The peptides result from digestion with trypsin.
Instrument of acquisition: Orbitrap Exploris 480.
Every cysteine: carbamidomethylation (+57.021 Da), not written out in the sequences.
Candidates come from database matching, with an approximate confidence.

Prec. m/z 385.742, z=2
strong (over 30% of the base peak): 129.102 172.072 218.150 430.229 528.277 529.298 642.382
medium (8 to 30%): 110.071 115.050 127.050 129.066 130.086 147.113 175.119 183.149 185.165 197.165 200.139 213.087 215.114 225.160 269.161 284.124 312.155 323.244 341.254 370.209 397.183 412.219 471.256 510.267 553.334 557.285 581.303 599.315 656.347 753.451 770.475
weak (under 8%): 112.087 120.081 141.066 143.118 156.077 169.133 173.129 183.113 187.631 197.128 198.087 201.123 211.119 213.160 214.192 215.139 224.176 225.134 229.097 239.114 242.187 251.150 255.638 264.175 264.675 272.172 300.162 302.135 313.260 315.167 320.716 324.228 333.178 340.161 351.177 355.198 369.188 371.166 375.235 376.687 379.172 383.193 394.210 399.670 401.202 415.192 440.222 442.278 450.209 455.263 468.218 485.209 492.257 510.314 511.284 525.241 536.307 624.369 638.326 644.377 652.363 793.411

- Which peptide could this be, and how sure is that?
  1) KLVPDAK, fairly high, 95%

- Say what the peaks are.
  129.102: y1-H2O+
130.086: y1-NH3+
147.113: y1+
200.139: y2-H2O+
201.123: y2-NH3+
214.192: a2+
218.150: y2+
224.176: b2-H2O+
225.160: b2-NH3+
242.187: b2+
284.124: internal-PDA
312.155: internal-VPD
313.260: a3+
315.167: y3-H2O+
323.244: b3-H2O+
324.228: b3-NH3+
333.178: y3+
341.254: b3+
383.193: internal-VPDA
412.219: y4-H2O+
430.229: y4+
511.284: y5-H2O+
529.298: y5+
536.307: b5-NH3+
553.334: b5+
624.369: b6+
642.382: y6+
770.475: p+

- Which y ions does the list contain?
  y1, y2, y3, y4, y5 and y6.

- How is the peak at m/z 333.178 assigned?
  m/z 333.178, ion y3+, the last 3 residues (DAK), charge 1+.

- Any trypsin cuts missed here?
  1, C-terminal to K1.